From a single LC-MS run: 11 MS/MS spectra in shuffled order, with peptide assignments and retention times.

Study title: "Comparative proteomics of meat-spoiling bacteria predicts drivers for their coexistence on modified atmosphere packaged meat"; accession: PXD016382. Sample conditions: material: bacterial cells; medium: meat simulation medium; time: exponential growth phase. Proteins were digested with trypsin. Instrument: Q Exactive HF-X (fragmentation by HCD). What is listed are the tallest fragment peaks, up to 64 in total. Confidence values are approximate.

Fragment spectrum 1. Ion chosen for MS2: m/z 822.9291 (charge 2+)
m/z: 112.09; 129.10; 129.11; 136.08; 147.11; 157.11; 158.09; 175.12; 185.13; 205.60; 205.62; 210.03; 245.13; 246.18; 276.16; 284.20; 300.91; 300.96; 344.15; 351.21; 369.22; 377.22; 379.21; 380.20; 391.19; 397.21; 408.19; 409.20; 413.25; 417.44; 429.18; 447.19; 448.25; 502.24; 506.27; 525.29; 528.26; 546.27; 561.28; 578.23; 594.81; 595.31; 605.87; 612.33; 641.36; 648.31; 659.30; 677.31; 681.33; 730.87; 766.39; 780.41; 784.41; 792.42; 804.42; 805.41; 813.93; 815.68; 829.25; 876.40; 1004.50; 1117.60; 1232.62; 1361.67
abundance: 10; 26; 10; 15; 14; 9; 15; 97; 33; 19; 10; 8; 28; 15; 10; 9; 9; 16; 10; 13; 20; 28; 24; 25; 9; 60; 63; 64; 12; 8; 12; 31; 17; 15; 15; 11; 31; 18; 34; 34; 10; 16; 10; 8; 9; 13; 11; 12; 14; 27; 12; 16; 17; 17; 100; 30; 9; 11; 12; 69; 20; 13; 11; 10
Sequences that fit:
- IAVEDLKPSEDATEK (near certain, 99%)
Matched peaks: 129.10 = y1-H2O | 147.11 = y1 | 185.13 = b2 | 276.16 = y2 | 284.20 = b3 | 344.15 = int(VED) | 413.25 = b4 | 448.25 = y4 | 641.36 = b6 | 681.33 = y12²⁺ | 730.87 = y13²⁺ | 766.39 = y14²⁺ | 813.93 = parent-H2O²⁺ | 876.40 = y8 | 1004.50 = y9 | 1117.60 = y10 | 1232.62 = y11 | 1361.67 = y12
RT: 37.8 min

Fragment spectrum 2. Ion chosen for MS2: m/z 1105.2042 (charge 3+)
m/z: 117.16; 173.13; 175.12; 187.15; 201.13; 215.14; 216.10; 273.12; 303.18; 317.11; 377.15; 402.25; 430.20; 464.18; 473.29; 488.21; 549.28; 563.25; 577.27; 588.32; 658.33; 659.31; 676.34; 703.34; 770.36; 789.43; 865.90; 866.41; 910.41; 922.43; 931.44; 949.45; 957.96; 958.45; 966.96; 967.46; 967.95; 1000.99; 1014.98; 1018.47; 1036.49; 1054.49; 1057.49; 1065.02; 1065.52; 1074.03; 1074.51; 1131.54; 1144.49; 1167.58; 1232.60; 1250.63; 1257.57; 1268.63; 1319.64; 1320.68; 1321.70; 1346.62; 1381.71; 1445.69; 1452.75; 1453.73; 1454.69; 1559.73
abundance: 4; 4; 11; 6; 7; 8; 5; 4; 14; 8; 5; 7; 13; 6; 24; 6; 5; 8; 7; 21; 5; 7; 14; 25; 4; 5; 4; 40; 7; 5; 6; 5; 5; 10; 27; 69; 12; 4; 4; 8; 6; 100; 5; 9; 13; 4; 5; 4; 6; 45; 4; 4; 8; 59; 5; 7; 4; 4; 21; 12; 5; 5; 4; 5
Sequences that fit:
- LSNDFVLSSDHMVNTSNALTLSTYDDAVQR (near certain, 99%)
Matched peaks: 173.13 = a2 | 175.12 = y1 | 187.15 = int(LT-CO) | 201.13 = b2 | 215.14 = int(LT) | 216.10 = int(NT) | 273.12 = int(SNA) | 303.18 = y2 | 317.11 = int(SND) | 377.15 = int(NDF) | 402.25 = y3 | 430.20 = b4 | 464.18 = int(SNDF) | 473.29 = y4 | 549.28 = a5 | 577.27 = b5 | 588.32 = y5 | 658.33 = b6-H2O | 659.31 = b6-NH3 | 676.34 = b6 | 703.34 = y6 | 789.43 = b7 | 865.90 = b16-NH3²⁺ | 866.41 = y7 | 922.43 = b17-H2O²⁺ | 931.44 = b17²⁺ | 949.45 = y8-H2O | 958.45 = b18-NH3²⁺ | 966.96 = b18²⁺ | 967.46 = y8 | 1014.98 = b19-NH3²⁺ | 1036.49 = y9-H2O | 1054.49 = y9 | 1065.02 = b20-H2O²⁺ | 1065.52 = b20-H2O²⁺ M+1 | 1074.03 = b20²⁺ | 1167.58 = y10 | 1250.63 = y11-H2O | 1268.63 = y11 | 1319.64 = y24²⁺ | 1346.62 = b12 | 1381.71 = y12 | 1445.69 = b13 | 1452.75 = y13 | 1559.73 = b14
RT: 55.6 min

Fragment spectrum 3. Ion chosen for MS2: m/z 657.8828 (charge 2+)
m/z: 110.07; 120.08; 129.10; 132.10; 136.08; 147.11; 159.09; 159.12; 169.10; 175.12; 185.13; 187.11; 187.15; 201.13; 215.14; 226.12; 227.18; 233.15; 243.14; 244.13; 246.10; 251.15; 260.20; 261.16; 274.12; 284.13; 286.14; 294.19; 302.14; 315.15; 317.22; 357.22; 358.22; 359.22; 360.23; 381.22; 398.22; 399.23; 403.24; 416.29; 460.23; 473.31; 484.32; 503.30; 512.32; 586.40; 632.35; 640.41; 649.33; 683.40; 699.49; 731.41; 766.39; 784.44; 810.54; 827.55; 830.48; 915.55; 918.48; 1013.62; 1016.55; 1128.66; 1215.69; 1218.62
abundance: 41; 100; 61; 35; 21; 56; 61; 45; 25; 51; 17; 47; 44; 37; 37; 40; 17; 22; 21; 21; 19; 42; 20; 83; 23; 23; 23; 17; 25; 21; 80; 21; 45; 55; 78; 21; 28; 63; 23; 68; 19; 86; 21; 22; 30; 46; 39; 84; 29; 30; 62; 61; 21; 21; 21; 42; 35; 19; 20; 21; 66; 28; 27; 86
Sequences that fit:
- VSDWQLILVNK (near certain, 99%)
Matched peaks: 129.10 = y1-H2O | 147.11 = y1 | 159.09 = Imm-W | 159.12 = a2 | 169.10 = b2-H2O | 187.11 = b2 | 244.13 = y2-NH3 | 261.16 = y2 | 284.13 = b3-H2O | 302.14 = b3 | 360.23 = y3 | 473.31 = y4 | 586.40 = y5 | 699.49 = y6 | 827.55 = y7 | 1013.62 = y8 | 1128.66 = y9 | 1215.69 = y10
Probable second peptide in the scan: LSVGEVVEGTVAR, 2+, precursor 658.37. Ions: 175.12 = y1 | 201.13 = b2 | 357.22 = b4 | 503.30 = y5 | 632.35 = y6 | 731.41 = y7 | 830.48 = y8 | 1016.55 = y10
RT: 55.9 min

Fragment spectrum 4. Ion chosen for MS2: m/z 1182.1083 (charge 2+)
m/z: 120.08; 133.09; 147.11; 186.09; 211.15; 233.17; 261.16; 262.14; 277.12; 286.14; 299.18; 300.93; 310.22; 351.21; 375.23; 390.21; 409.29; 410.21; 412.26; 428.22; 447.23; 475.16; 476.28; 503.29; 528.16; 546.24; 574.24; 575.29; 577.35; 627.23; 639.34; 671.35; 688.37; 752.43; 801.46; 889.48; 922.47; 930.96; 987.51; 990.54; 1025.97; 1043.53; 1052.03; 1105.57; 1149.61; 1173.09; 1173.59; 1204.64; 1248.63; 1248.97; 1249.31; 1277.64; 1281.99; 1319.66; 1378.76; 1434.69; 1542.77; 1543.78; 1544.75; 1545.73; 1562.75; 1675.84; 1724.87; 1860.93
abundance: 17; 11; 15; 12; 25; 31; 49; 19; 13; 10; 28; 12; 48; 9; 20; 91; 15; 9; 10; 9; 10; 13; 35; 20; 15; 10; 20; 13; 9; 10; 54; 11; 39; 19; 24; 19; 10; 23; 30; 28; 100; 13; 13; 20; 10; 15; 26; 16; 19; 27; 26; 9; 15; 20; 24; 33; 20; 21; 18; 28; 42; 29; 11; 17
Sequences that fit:
- IFELGQIQDDVDTHIYTLDK (near certain, 99%)
Matched peaks: 120.08 = Imm-F | 147.11 = y1 | 186.09 = int(GQ) | 233.17 = a2 | 261.16 = b2 | 262.14 = y2 | 277.12 = int(FE) | 299.18 = int(LGQ) | 375.23 = y3 | 390.21 = b3 | 412.26 = int(LGQI) | 428.22 = int(ELGQ) | 447.23 = int(FELG) | 476.28 = y4 | 503.29 = b4 | 639.34 = y5 | 671.35 = b6-NH3 | 688.37 = b6 | 752.43 = y6 | 801.46 = b7 | 889.48 = y7 | 930.96 = y16²⁺ | 987.51 = y17²⁺ | 990.54 = y8 | 1052.03 = y18²⁺ | 1105.57 = y9 | 1173.09 = parent-H2O²⁺ | 1173.59 = parent-NH3²⁺ | 1204.64 = y10 | 1319.66 = y11 | 1434.69 = y12 | 1544.75 = y13-H2O | 1545.73 = y13-NH3 | 1562.75 = y13 | 1675.84 = y14 | 1724.87 = b15 | 1860.93 = y16
RT: 58.4 min

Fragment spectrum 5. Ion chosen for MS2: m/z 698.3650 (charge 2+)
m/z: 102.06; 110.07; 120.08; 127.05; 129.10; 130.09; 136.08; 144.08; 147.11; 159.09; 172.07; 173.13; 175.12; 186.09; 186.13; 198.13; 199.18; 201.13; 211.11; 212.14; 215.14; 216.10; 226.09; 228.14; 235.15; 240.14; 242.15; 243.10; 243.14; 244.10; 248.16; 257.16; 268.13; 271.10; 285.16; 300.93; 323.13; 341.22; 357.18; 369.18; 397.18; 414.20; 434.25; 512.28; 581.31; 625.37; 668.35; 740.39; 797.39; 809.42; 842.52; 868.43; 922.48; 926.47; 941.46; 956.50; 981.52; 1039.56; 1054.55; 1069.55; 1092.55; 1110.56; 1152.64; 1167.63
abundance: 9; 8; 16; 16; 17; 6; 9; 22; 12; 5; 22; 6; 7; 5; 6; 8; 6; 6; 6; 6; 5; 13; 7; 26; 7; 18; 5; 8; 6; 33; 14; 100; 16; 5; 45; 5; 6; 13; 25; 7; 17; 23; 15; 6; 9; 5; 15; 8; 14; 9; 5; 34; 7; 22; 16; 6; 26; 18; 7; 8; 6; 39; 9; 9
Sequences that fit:
- NELLWDLTYTK (very likely, 90%)
Matched peaks: 102.06 = Imm-E | 129.10 = y1-H2O | 130.09 = y1-NH3 | 136.08 = Imm-Y | 147.11 = y1 | 159.09 = Imm-W | 216.10 = a2 | 226.09 = b2-H2O | 244.10 = b2 | 248.16 = y2 | 357.18 = b3 | 512.28 = y4 | 625.37 = y5 | 740.39 = y6 | 926.47 = y7 | 1039.56 = y8 | 1152.64 = y9
RT: 57.4 min

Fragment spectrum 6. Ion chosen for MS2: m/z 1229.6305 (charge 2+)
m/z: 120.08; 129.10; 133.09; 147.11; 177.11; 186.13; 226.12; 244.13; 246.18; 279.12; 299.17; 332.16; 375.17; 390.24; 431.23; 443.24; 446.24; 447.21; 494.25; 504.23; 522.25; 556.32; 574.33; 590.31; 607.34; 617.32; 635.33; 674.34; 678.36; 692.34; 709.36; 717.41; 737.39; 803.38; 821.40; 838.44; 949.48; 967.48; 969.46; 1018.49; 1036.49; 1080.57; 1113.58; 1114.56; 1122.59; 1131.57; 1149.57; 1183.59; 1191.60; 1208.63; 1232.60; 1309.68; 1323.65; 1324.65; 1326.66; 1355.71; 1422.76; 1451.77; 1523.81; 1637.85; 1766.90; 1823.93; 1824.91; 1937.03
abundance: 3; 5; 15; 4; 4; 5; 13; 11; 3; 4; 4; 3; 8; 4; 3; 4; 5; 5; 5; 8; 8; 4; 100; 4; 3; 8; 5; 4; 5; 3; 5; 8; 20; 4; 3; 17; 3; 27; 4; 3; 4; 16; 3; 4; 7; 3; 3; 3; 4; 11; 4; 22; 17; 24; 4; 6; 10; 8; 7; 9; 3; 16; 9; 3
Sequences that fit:
- GSVMFLGENTLTQIETYPSGSVK (near certain, 99%)
Matched peaks: 120.08 = Imm-F | 129.10 = y1-H2O | 147.11 = y1 | 226.12 = b3-H2O | 244.13 = b3 | 246.18 = y2 | 279.12 = int(MF) | 375.17 = b4 | 390.24 = y4 | 494.25 = a5 | 504.23 = b5-H2O | 522.25 = b5 | 556.32 = y6-H2O | 574.33 = y6 | 607.34 = a6 | 617.32 = b6-H2O | 635.33 = b6 | 674.34 = b7-H2O | 692.34 = b7 | 737.39 = y7 | 803.38 = b8-H2O | 821.40 = b8 | 838.44 = y8 | 949.48 = y9-H2O | 967.48 = y9 | 1018.49 = b10-H2O | 1036.49 = b10 | 1080.57 = y10 | 1131.57 = b11-H2O | 1149.57 = b11 | 1191.60 = y11-NH3 | 1208.63 = y11 | 1232.60 = b12-H2O | 1309.68 = y12 | 1422.76 = y13 | 1523.81 = y14 | 1637.85 = y15 | 1766.90 = y16 | 1823.93 = y17 | 1937.03 = y18
RT: 59.4 min

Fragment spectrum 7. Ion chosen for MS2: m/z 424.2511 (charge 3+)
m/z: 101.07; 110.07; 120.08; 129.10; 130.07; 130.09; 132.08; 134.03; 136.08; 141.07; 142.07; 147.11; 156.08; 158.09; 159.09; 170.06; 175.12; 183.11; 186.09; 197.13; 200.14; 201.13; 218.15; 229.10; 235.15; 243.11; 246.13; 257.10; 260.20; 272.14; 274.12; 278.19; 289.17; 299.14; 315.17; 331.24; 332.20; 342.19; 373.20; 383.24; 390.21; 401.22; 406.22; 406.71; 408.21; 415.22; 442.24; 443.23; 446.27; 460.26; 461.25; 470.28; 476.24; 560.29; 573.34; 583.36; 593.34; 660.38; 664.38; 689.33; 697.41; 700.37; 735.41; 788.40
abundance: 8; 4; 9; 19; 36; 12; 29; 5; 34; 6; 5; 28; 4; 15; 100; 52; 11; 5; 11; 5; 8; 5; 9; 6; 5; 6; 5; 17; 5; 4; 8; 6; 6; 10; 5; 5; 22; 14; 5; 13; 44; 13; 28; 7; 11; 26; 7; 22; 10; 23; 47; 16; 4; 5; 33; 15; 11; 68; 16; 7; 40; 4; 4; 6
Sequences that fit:
- IREALNLATNR (near certain, 99%)
Matched peaks: 158.09 = y1-NH3 | 175.12 = y1 | 272.14 = y2-NH3 | 289.17 = y2 | 390.21 = y3 | 461.25 = y4 | 470.28 = b4 | 583.36 = b5 | 697.41 = b6
RT: 36.1 min

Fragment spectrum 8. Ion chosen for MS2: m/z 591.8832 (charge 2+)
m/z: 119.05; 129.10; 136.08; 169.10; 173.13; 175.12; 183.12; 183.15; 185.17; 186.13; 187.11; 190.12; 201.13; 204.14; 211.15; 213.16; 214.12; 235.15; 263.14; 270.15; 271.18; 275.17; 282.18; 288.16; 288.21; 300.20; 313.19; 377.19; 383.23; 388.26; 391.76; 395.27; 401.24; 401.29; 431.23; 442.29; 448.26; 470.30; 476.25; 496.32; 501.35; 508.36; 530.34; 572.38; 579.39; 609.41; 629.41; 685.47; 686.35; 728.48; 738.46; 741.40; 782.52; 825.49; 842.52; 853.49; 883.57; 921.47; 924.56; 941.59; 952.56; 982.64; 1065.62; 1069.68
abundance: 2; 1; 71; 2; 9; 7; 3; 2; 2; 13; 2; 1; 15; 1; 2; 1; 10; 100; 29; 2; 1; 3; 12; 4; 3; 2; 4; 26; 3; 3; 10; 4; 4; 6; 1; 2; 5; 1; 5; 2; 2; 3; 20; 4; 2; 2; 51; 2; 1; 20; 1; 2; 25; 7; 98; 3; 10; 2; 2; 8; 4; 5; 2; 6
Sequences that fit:
- ISVTPIALIAGK (near certain, 99%)
Matched peaks: 129.10 = y1-H2O | 173.13 = a2 | 183.12 = b2-H2O | 186.13 = y2-H2O | 187.11 = y2-NH3 | 201.13 = b2 | 204.14 = y2 | 275.17 = y3 | 282.18 = b3-H2O | 300.20 = b3 | 383.23 = b4-H2O | 388.26 = y4 | 391.76 = y8²⁺ | 401.24 = b4 | 442.29 = y9²⁺ | 501.35 = y5 | 572.38 = y6 | 685.47 = y7 | 782.52 = y8 | 883.57 = y9 | 982.64 = y10 | 1069.68 = y11
RT: 57.6 min

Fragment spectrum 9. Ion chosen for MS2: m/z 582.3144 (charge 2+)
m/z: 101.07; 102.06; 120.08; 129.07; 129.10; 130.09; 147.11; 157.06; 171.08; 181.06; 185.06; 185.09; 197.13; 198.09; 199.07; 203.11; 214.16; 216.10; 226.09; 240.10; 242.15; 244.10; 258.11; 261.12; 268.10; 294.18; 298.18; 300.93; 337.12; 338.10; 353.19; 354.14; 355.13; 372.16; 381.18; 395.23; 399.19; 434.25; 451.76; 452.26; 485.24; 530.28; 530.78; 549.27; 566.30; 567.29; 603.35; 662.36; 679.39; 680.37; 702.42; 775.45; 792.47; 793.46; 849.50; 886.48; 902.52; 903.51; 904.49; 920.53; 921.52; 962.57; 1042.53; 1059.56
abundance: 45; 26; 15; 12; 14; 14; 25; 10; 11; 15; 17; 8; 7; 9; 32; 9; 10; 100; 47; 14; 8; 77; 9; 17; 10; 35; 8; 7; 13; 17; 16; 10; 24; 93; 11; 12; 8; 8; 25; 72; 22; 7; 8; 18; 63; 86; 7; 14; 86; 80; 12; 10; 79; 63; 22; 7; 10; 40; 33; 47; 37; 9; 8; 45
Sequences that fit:
- NEQLLNGTFK (near certain, 99%)
Matched peaks: 101.07 = Imm-Q | 102.06 = Imm-E | 120.08 = Imm-F | 129.10 = y1-H2O | 130.09 = y1-NH3 | 147.11 = y1 | 214.16 = int(QL-CO) | 216.10 = a2 | 226.09 = b2-H2O | 240.10 = int(EQ-H2O) | 242.15 = int(QL) | 244.10 = b2 | 258.11 = int(EQ) | 294.18 = y2 | 354.14 = b3-H2O | 355.13 = b3-NH3 | 372.16 = b3 | 395.23 = y3 | 434.25 = y4-H2O | 451.76 = y8-H2O²⁺ | 452.26 = y4 | 485.24 = b4 | 549.27 = y5-NH3 | 566.30 = y5 | 662.36 = y6-NH3 | 679.39 = y6 | 775.45 = y7-NH3 | 792.47 = y7 | 902.52 = y8-H2O | 903.51 = y8-NH3 | 920.53 = y8
Probable second peptide in the scan: TTIFVQSQIK, 2+, precursor 582.84. Ions: 203.11 = b2 | 603.35 = y5 | 702.42 = y6 | 849.50 = y7 | 962.57 = y8
RT: 43.7 min

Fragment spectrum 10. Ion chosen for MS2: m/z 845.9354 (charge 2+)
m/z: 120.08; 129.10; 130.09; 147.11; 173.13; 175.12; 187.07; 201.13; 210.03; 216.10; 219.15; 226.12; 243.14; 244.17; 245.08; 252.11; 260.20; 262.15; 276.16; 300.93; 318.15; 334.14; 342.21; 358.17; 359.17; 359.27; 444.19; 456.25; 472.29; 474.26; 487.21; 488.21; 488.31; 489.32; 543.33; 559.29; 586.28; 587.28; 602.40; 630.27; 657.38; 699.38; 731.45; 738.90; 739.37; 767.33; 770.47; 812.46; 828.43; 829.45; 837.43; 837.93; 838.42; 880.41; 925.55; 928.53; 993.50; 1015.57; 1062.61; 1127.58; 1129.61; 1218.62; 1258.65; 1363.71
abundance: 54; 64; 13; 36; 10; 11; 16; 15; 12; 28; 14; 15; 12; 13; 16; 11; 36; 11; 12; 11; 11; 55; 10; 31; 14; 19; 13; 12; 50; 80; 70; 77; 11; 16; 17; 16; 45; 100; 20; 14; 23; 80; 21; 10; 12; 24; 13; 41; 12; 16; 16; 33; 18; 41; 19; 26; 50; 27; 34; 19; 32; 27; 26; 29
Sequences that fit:
- GEFVENSGTINAPISR (near certain, 99%)
Matched peaks: 120.08 = Imm-F | 175.12 = y1 | 187.07 = b2 | 262.15 = y2 | 334.14 = b3 | 456.25 = y9-NH3²⁺ | 472.29 = y4 | 543.33 = y5 | 657.38 = y6 | 770.47 = y7 | 928.53 = y9 | 1015.57 = y10 | 1129.61 = y11 | 1258.65 = y12
RT: 43.7 min

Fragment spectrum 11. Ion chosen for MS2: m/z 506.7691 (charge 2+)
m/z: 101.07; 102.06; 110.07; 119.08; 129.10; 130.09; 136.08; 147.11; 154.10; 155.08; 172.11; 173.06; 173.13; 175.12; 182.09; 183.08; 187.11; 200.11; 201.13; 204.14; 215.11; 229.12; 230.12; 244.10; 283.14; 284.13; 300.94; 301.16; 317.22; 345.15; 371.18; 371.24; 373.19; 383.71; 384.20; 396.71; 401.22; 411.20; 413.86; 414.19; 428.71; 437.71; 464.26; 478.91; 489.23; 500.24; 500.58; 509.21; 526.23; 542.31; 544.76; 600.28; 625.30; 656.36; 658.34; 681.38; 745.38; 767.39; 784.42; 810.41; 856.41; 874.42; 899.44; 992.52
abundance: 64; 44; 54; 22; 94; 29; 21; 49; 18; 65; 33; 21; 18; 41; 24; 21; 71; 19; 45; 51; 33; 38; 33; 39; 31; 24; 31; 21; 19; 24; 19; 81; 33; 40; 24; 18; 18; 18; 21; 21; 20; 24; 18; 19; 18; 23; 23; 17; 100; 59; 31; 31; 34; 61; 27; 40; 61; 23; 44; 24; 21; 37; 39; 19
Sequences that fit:
- LDQNGNPVR (near certain, 99%)
Matched peaks: 101.07 = Imm-Q | 175.12 = y1 | 201.13 = a2 | 229.12 = b2 | 371.24 = y3 | 384.20 = y7-NH3²⁺ | 542.31 = y5 | 656.36 = y6 | 767.39 = y7-NH3 | 784.42 = y7 | 899.44 = y8
RT: 25.4 min